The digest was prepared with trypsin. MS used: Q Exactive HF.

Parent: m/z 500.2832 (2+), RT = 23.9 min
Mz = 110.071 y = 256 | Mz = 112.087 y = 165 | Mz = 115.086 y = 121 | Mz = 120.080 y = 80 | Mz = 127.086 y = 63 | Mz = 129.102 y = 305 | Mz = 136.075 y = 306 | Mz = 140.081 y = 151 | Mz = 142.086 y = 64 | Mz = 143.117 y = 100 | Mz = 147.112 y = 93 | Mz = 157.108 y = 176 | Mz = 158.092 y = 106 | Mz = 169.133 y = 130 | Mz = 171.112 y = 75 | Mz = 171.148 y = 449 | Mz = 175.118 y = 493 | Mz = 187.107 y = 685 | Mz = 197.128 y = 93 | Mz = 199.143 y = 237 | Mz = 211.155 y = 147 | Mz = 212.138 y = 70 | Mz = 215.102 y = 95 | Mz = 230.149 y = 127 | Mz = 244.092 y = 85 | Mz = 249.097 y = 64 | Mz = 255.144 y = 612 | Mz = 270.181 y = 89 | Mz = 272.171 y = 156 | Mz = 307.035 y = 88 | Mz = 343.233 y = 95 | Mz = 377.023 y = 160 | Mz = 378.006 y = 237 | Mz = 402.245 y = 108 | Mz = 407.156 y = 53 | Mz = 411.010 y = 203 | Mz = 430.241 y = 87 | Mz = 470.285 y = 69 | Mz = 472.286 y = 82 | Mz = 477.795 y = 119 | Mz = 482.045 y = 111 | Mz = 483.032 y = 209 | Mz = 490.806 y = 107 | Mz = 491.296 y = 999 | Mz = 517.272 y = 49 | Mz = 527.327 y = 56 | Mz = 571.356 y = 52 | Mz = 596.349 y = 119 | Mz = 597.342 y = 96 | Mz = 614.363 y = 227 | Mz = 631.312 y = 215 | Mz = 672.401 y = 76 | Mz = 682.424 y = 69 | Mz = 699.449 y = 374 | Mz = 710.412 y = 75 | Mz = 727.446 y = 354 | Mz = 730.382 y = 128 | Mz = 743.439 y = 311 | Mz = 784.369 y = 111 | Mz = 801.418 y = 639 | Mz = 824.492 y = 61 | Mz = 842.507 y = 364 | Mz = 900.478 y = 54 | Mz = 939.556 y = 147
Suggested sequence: VVAVNDINR
ID confidence: very high
Modifications: none | Chemical formula: C42H74N14O14 | Precursor error: +1.0 ppm | Backbone bonds with an ion: 7 of 8 | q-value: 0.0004 | Order taken from the database: I7-N8
Assignments: y7 at 801.418 | y1 at 175.118 | a2 at 171.148 | b2 at 199.143 | y5 at 631.312 | y1-18 at 157.108 | imm R-17 at 112.087 | y6 at 730.382 | y3 at 402.245 | y1-17 at 158.092 | b3 at 270.181 | y8 at 900.478 | y4 at 517.272